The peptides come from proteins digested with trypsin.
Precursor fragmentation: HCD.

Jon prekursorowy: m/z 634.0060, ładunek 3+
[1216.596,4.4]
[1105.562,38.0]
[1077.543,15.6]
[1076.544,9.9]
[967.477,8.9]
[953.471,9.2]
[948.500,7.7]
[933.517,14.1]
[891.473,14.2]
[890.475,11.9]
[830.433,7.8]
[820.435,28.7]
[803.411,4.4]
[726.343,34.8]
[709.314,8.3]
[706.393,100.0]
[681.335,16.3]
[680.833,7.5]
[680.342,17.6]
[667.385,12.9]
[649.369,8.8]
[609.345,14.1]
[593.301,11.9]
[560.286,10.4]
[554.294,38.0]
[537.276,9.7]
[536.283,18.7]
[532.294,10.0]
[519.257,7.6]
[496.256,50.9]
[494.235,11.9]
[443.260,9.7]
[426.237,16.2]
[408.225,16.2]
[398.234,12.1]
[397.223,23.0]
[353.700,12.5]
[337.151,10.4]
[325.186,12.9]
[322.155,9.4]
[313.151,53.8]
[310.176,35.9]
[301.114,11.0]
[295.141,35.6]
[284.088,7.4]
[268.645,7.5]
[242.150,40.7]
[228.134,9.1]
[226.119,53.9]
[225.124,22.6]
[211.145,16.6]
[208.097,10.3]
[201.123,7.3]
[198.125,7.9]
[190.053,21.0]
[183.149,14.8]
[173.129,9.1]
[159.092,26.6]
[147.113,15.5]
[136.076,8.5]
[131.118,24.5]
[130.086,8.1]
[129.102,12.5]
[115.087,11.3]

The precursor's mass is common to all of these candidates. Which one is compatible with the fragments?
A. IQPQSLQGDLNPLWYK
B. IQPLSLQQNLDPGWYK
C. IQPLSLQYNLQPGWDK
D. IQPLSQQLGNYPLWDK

A, IQPQSLQGDLNPLWYK. Matched b and y ions by option: 13 for A, 5 for B, 3 for C and 5 for D.

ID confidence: very strong
Annotation: 129.10 [y1-H2O]; 130.09 [y1-NH3]; 136.08 [imm. Y]; 147.11 [y1]; 159.09 [imm. W]; 173.13 [internal SL-CO]; 183.15 [internal PL-CO]; 198.13 [internal QP-CO]; 201.12 [internal SL]; 211.15 [internal PL]; 225.12 [b2-NH3]; 226.12 [internal QP]; 228.13 [internal LN]; 242.15 [b2]; 295.14 [internal PQS-H2O]; 301.11 [internal QGD]; 310.18 [y2]; 313.15 [internal PQS]; 325.19 [internal LNP]; 353.70 [y5++]; 397.22 [internal PLW]; 426.24 [internal PQSL]; 496.26 [y3]; 536.28 [b5-H2O]; 554.29 [b5]; 560.29 [internal PLWY]; 609.35 [y4]; 649.37 [b6-H2O]; 667.39 [b6]; 706.39 [y5]; 803.41 [y6-NH3]; 820.44 [y6]; 933.52 [y7]; 967.48 [b9]; 1105.56 [y9]; 1216.60 [y10-NH3]